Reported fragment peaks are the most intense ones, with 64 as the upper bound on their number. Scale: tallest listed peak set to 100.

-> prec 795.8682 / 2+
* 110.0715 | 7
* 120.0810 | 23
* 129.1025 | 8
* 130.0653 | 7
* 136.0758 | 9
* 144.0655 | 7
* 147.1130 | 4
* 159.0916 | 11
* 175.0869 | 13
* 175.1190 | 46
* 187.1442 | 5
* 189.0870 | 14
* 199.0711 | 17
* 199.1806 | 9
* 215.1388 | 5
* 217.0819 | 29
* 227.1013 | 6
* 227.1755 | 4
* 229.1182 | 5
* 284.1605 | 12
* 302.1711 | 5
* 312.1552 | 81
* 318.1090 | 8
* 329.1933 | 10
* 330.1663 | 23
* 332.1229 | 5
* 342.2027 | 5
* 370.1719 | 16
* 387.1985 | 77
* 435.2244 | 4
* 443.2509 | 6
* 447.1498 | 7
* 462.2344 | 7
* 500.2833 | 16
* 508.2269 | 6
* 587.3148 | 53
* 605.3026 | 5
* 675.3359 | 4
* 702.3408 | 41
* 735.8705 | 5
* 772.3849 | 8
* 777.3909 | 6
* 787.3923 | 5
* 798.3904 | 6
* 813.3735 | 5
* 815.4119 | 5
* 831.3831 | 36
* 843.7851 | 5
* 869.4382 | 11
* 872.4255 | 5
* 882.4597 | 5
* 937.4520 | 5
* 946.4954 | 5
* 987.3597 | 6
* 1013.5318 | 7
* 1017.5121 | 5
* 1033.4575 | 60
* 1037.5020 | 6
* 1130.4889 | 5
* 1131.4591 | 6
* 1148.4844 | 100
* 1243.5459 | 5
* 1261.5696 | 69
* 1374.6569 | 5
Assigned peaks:
159.0916,immonium W
175.1190,y1
187.1442,int TI-CO
189.0870,a2
199.0711,b2-H2O
199.1806,int IL-CO
215.1388,int TI
217.0819,b2
227.1755,int IL
229.1182,int LD
302.1711,a3
312.1552,b3-H2O
318.1090,int DW[+15.9949]
330.1663,b3
332.1229,int W[+15.9949]E
342.2027,int ILD
370.1719,y3-NH3
387.1985,y3
443.2509,b4
447.1498,int DW[+15.9949]E
500.2833,y4
508.2269,y8-H2O²⁺
587.3148,y5
702.3408,y6
813.3735,y7-H2O
831.3831,y7
1033.4575,y8
1131.4591,y9-NH3
1148.4844,y9
1261.5696,y10
1374.6569,y11
Potential peptides:
1) DTILDW[+15.9949]EDSLPDR	probable
Molecular formula: C68H103N17O27 | Theoretical neutral mass: 1589.7209 Da | Precursor error: +0.6 ppm | Explained intensity: 77% | From protein: NAD-dependent protein deacylase sirtuin-6 (SIRT6, Q8N6T7) | Organism: Homo sapiens | Precursor neutral mass: 1589.722 Da | Order not shown by the fragments: D1-T2, P11-D12

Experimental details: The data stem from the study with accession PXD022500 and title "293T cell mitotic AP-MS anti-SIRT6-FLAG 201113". Species: Homo sapiens. Sample details: strain: HEK293T; material: cells; treatment: paclitaxel (mitotic arrest); time: mitosis; medium: DMEM with 10% fetal bovine serum; extract: anti-FLAG immunoprecipitation, in-gel digest. For digestion, trypsin was used. Instrument: Q Exactive HF, HCD.